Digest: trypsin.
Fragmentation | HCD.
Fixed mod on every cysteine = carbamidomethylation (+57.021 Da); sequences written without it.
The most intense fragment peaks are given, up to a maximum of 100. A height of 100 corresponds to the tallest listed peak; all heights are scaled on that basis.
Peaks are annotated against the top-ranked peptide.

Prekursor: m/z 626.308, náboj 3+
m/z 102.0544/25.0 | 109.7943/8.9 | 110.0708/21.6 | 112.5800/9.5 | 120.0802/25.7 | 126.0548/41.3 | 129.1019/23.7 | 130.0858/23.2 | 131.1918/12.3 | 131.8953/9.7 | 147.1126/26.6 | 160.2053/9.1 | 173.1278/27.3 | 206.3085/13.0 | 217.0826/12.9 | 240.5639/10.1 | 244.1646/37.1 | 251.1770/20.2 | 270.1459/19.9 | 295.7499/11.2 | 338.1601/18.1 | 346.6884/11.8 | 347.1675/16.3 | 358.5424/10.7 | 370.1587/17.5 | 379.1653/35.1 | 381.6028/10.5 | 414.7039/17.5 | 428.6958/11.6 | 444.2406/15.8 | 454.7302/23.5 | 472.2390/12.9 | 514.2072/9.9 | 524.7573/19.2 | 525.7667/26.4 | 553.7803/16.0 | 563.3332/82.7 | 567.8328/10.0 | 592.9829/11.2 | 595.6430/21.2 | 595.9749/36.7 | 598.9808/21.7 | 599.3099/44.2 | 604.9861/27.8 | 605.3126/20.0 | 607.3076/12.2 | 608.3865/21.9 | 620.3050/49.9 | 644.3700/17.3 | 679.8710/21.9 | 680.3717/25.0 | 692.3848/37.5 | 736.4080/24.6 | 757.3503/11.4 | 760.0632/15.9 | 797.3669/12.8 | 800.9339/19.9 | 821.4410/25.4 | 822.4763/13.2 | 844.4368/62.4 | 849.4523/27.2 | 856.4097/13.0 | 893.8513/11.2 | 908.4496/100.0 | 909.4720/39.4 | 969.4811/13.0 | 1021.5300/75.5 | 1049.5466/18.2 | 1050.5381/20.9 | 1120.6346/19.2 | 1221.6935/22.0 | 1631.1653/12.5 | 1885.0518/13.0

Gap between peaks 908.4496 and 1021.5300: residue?
The observed gap, 113.0804, agrees with the residue mass of leucine or isoleucine (L/I), 113.0841.

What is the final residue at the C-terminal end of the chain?
Lysine, K.

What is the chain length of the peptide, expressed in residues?
Its length is 15 residues.

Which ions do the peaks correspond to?
102.05 imm. E, 110.07 imm. H, 129.10 y1-H2O, 130.09 y1-NH3, 147.11 y1, 346.69 y5(2+), 370.16 b6-H2O(2+), 379.17 b6(2+), 428.70 b7(2+), 454.73 y7(2+), 563.33 y4, 620.31 p-H2O(3+), 679.87 y11(2+), 680.37 y11(2+)+i, 692.38 y5, 736.41 y12(2+), 800.93 y13(2+), 844.44 y14(2+), 908.45 y7, 969.48 b8, 1021.53 y8

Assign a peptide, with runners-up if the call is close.
1) (+42.01)-M(+15.99)SEIHTVLSEEPRYK | firm

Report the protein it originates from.
Rho GTPase-activating protein 5 (ARHGAP5, Q13017), residues 515 to 529.